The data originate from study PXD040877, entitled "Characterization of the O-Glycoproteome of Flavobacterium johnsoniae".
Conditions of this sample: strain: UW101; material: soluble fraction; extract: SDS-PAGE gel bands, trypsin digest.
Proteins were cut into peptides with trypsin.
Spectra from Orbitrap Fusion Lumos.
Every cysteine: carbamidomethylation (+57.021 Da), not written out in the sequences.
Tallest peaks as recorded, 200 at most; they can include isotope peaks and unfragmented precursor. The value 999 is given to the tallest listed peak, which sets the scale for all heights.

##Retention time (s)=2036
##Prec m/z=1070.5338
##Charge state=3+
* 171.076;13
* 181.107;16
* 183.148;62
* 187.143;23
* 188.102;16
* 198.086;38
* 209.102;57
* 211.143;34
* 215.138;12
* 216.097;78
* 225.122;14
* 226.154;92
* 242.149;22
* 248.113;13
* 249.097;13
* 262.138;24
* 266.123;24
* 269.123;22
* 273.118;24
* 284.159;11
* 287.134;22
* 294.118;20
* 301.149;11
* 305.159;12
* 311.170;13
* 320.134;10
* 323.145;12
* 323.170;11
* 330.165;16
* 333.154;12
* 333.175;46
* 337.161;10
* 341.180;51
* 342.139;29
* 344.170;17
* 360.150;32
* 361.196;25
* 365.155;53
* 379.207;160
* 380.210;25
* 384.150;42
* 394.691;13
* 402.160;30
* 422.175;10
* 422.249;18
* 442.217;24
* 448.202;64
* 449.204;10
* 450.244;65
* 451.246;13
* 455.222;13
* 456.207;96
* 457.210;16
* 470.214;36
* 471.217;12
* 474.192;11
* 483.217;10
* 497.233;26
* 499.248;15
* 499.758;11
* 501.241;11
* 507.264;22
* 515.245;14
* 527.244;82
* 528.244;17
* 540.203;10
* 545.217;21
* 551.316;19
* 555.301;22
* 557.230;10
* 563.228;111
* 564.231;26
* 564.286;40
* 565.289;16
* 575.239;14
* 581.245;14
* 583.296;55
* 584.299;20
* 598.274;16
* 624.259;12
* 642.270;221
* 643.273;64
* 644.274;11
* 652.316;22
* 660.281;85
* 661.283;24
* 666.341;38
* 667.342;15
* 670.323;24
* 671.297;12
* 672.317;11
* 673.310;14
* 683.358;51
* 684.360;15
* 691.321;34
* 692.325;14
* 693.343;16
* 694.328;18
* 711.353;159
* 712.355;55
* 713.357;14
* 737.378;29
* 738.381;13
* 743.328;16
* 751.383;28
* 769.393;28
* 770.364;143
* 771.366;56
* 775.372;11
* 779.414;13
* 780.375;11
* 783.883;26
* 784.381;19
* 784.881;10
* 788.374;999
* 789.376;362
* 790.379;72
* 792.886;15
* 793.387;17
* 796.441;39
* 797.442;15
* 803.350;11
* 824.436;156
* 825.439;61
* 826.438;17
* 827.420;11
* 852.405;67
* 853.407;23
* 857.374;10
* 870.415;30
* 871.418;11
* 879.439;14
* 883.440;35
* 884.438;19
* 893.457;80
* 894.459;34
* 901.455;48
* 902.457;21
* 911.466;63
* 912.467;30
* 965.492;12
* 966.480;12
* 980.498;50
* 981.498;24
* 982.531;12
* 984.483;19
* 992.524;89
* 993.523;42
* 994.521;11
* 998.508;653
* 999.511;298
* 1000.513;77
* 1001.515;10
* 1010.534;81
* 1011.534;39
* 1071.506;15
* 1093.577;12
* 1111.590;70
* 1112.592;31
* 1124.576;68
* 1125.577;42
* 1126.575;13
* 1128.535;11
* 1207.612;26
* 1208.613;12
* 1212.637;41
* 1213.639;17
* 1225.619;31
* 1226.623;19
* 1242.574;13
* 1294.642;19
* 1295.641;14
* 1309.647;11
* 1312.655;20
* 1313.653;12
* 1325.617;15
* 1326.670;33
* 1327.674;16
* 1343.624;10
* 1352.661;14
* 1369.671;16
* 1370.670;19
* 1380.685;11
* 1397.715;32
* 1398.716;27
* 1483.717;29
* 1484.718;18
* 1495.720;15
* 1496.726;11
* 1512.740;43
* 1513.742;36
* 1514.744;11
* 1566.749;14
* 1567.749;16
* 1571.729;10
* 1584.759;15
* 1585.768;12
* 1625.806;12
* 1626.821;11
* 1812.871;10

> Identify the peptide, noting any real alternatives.
IQHAGGFISVNTSGNTIDANTIPIPKDDADK
Conf.: 0.99

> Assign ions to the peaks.
internal-HA-CO 181.107
internal-IP-CO 183.148
internal-TI-CO 187.143
internal-NT-CO 188.102
internal-NT-H2O 198.086
internal-HA 209.102
internal-IP 211.143
internal-TI 215.138
internal-NT 216.097
b2-NH3 225.122
internal-PK 226.154
b2 242.149
y2 262.138
internal-QH 266.123
internal-ANT-H2O 269.123
internal-GNT 273.118
internal-ANT 287.134
internal-SVN 301.149
internal-HAGG 323.145
internal-TID 330.165
internal-AGGF 333.154
y3 333.175
y6-H2O++ 337.161
internal-PKD 341.180
internal-NTSG 360.150
b3-H2O 361.196
b3 379.207
b3 isotope 380.210
y7++ 394.691
internal-DANT 402.160
a4 422.249
y4 448.202
y4 isotope 449.204
b4 450.244
b4 isotope 451.246
internal-PKDD 456.207
internal-PKDD isotope 457.210
y9++ 499.758
b5 507.264
internal-PKDDA 527.244
internal-PKDDA isotope 528.244
y5-H2O 545.217
internal-PIPKD 551.316
y5 563.228
y5 isotope 564.231
b6 564.286
b6 isotope 565.289
internal-PKDDAD 642.270
internal-PKDDAD isotope 643.273
internal-PKDDAD 2nd isotope 644.274
internal-PIPKDD 666.341
internal-PIPKDD isotope 667.342
y6-H2O 673.310
a7 683.358
a7 isotope 684.360
y6 691.321
y6 isotope 692.325
b7-H2O 693.343
b7-NH3 694.328
b7 711.353
b7 isotope 712.355
b7 2nd isotope 713.357
y7-H2O 770.364
y7-H2O isotope 771.366
b16-H2O++ 783.883
b16-H2O++ isotope 784.381
b16-H2O++ 2nd isotope 784.881
y7 788.374
y7 isotope 789.376
y7 2nd isotope 790.379
b16++ 792.886
b16++ isotope 793.387
a8 796.441
a8 isotope 797.442
b8 824.436
b8 isotope 825.439
b8 2nd isotope 826.438
y8-H2O 883.440
y8-H2O isotope 884.438
b9-H2O 893.457
b9-H2O isotope 894.459
y8 901.455
y8 isotope 902.457
b9 911.466
b9 isotope 912.467
y9-H2O 980.498
y9-H2O isotope 981.498
y19-NH3++ 984.483
b10-H2O 992.524
b10-H2O isotope 993.523
b10-H2O 2nd isotope 994.521
y9 998.508
y9 isotope 999.511
y9 2nd isotope 1000.513
y9 3rd isotope 1001.515
b10 1010.534
b10 isotope 1011.534
y10-H2O 1093.577
y10 1111.590
y10 isotope 1112.592
b11 1124.576
b11 isotope 1125.577
b11 2nd isotope 1126.575
b12-H2O 1207.612
b12-H2O isotope 1208.613
y11 1212.637
y11 isotope 1213.639
b12 1225.619
b12 isotope 1226.623
b13-H2O 1294.642
b13-H2O isotope 1295.641
y12-NH3 1309.647
b13 1312.655
b13 isotope 1313.653
y12 1326.670
y12 isotope 1327.674
b14-NH3 1352.661
b14 1369.671
b14 isotope 1370.670
y27++ 1380.685
y13 1397.715
y13 isotope 1398.716
b15 1483.717
b15 isotope 1484.718
y14-NH3 1495.720
y14-NH3 isotope 1496.726
y14 1512.740
y14 isotope 1513.742
y14 2nd isotope 1514.744
b16-H2O 1566.749
b16-NH3 1567.749
b16 1584.759
b16 isotope 1585.768
b18 1812.871

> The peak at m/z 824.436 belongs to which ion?
For m/z 824.436, the assignment is b8: the first 8 residues (IQHAGGFI), charge 1+.

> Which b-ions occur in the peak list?
b2, b3, b4, b5, b6, b7, b8, b9, b10, b11, b12, b13, b14, b15, b16 and b18.